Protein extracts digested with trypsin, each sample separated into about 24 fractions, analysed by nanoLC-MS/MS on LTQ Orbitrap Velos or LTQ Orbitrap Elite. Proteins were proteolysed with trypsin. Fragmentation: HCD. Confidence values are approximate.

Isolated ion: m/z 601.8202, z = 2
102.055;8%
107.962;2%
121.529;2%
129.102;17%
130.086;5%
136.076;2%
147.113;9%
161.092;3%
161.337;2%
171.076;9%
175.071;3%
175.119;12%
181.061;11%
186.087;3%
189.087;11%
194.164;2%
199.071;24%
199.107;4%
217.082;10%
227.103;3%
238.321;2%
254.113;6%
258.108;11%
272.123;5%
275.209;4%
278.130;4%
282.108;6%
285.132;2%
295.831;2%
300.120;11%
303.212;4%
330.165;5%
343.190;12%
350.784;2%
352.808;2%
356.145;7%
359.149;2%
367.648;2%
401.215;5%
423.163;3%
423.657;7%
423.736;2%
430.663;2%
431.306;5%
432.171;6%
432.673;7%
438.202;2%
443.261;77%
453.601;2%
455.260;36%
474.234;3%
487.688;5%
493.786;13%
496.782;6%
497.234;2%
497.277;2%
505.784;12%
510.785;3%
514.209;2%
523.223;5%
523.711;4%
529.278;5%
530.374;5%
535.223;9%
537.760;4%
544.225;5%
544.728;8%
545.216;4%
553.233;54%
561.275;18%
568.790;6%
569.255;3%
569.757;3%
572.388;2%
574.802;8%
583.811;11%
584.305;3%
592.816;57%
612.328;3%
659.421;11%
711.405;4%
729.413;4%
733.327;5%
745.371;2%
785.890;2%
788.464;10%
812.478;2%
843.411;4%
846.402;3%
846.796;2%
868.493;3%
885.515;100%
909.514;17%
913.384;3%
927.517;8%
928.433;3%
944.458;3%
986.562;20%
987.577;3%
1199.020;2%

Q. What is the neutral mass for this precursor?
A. The m/z less the proton mass (1.00728), all multiplied by 2, is 1201.626 Da.

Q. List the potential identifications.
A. (+42.01)-SSTPEEVKKR (99%)

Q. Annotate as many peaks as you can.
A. y7 at 885.515 | y7++ at 443.261 | p-H2O++ at 592.816 | b2-H2O at 199.071 | y8 at 986.562 | y8++ at 493.786 | y1 at 175.119 | b3-H2O at 300.120 | a2 at 189.087 | y5 at 659.421 | b2 at 217.082 | y6 at 788.464 | a1 at 102.055 | int. PEE at 356.145 | b5 at 544.225 | y3 at 431.306 | y4 at 530.374 | y2 at 303.212 | int. PEEVKK at 711.405 | int. TP at 199.107 | int. PE at 227.103 | y7-NH3 at 868.493

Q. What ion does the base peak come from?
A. m/z 885.515 is y7: the last 7 residues (PEEVKKR), charge 1+.